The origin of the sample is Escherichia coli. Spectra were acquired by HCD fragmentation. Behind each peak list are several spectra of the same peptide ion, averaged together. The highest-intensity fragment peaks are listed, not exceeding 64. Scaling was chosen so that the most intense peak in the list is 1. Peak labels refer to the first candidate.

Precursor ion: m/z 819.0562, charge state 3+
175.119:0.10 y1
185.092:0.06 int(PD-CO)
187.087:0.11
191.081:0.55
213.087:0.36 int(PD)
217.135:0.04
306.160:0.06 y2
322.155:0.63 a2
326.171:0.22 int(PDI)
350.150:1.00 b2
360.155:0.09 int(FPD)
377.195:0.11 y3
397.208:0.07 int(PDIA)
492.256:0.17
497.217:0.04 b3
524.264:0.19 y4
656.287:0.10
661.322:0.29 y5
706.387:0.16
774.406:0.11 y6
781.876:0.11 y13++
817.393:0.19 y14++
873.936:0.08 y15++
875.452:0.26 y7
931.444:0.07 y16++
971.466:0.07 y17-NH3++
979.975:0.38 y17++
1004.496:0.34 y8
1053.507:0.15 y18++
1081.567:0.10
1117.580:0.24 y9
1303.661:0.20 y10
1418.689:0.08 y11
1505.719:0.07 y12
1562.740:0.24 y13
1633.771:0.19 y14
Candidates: {"YWFPDIAGSDWLETLHFAMR": "99%"}
Modified residues: none; Chemical formula: C117H159N27O30S; Intensity explained: 83%; Backbone bonds with an ion: 18 of 19; Taxon: Escherichia coli; Order not shown by the fragments: Y1-W2